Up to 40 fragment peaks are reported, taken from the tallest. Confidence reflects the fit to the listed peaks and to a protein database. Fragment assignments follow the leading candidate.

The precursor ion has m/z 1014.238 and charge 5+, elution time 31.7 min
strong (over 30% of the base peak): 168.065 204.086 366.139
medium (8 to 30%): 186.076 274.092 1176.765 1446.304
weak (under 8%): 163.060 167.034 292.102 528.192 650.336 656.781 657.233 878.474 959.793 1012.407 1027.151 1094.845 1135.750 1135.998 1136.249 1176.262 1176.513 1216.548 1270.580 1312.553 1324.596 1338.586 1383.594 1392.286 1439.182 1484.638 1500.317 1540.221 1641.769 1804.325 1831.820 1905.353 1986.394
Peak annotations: -
Top candidate: unassigned

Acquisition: Proteins were subjected to digestion with trypsin. Tandem mass spectra were obtained by HCD.